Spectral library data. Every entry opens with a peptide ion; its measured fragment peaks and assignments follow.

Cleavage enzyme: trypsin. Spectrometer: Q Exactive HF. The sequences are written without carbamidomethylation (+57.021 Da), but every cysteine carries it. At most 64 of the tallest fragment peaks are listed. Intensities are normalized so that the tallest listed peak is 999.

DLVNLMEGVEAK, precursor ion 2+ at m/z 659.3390
201.1230 / 999 = a2
229.1179 / 729 = b2
136.0754 / 491
120.0807 / 340
214.1180 / 329 = int. VN
129.1022 / 277 = y1-H2O
763.3636 / 274 = y7
147.1125 / 244 = y1
503.2823 / 206 = y5
990.4952 / 204 = y9
282.1810 / 182
218.1497 / 172 = y2
632.3232 / 162 = y6
327.2028 / 155 = int. LVN
329.1809 / 150 = y3-H2O
283.1413 / 136
200.1390 / 132 = y2-H2O
381.2502 / 130
228.1338 / 128 = int. NL
347.1920 / 121 = y3
110.0714 / 119
197.1277 / 118
159.0915 / 114
175.1188 / 111
876.4501 / 110 = y8
130.0862 / 99 = y1-NH3
328.1852 / 99 = b3
104.0529 / 95 = M immonium
185.1643 / 95
395.2621 / 75
169.1332 / 71
183.1125 / 69
183.1496 / 68
101.0714 / 66
211.1433 / 65
171.1124 / 64
286.1390 / 63 = int. EGV
102.0552 / 63 = E immonium
169.0969 / 59
240.1332 / 58
157.1331 / 56
261.0892 / 56 = int. ME
446.2585 / 55 = y4
442.2282 / 54 = b4
249.1584 / 54
215.1385 / 52
217.1354 / 52
157.0968 / 51 = int. GV
891.4520 / 51
389.1842 / 50
318.1106 / 50 = int. MEG
197.0915 / 50
1089.5482 / 49
614.3106 / 46 = y6-H2O
877.4401 / 46
417.1801 / 44 = int. MEGV
185.1277 / 43
173.1280 / 41
187.1435 / 41
973.4749 / 41
141.1017 / 38
522.2198 / 38
644.3072 / 38
310.1739 / 38 = b3-H2O
Conf.: 0.99